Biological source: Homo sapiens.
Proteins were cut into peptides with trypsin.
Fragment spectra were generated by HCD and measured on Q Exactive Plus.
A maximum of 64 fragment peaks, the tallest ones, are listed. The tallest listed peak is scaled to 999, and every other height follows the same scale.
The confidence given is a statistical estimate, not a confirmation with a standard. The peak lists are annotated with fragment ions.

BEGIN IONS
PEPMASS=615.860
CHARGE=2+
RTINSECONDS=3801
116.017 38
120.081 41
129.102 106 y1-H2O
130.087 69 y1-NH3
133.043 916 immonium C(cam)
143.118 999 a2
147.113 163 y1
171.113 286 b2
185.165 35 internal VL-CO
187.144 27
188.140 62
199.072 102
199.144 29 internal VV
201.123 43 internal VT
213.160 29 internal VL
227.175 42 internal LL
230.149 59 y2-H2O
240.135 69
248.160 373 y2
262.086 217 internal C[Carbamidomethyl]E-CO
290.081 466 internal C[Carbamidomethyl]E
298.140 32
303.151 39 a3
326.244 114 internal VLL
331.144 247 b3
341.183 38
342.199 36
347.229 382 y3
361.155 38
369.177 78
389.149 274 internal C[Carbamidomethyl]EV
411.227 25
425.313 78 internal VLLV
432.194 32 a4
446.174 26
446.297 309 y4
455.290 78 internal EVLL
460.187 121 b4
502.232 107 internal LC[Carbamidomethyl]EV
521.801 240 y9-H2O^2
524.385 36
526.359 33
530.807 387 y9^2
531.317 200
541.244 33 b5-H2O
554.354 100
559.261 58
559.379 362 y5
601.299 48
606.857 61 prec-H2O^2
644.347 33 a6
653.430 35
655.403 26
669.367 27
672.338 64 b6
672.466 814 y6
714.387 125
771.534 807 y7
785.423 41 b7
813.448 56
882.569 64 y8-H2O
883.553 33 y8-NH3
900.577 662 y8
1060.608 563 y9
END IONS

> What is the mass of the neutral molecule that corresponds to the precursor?
By the relation M = (m/z − 1.00728) × 2, M is 1229.705 Da.

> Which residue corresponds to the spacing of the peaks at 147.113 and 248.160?
The separation is 101.047, consistent with threonine (T) at residue mass 101.048.

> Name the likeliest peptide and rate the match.
GLC[Carbamidomethyl]EVLLVVTK
Certainty: 0.99
Lower-ranked matches: none found